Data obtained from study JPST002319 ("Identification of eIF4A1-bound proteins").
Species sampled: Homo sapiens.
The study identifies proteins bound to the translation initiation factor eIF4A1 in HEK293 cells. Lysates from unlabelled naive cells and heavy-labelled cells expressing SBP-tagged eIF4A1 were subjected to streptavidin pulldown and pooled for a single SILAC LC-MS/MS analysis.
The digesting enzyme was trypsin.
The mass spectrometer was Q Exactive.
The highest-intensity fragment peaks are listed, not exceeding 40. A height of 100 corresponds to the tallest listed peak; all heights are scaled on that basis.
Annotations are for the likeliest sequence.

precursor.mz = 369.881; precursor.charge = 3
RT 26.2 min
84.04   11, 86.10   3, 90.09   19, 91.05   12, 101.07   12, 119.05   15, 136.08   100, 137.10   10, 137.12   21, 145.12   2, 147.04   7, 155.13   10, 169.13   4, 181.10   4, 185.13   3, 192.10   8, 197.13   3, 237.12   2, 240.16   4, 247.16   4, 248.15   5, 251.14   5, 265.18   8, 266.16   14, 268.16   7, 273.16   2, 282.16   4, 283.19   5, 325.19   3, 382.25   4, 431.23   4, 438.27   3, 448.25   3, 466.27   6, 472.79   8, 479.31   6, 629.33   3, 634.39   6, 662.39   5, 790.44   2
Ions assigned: 155.13 (y1), 283.19 (y2), 382.25 (y3), 479.31 (y4), 240.16 (y4^2+), 472.79 (y8^2+), 431.23 (b3), 629.33 (b5), 137.12 (y1-H2O), 265.18 (y2-H2O), 266.16 (y2-NH3), 237.12 (a2), 169.13 (int PV-CO), 197.13 (int PV), 268.16 (int TR(+10)), 325.19 (int PVQ), 466.27 (int TR(+10)PT), 84.04 (imm Q-NH3), 101.07 (imm Q), 136.08 (imm Y)
Sequence: YTR(+10)PTPVQK(+8)
Probability: 99%
Other candidates: none
Modifications: a heavy SILAC label on R3 and a heavy SILAC label on K9; Molecular formula: C37[13C]12H80N8[15N]6O14; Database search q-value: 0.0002; Order not shown by the fragments: T2-R3, P4-T5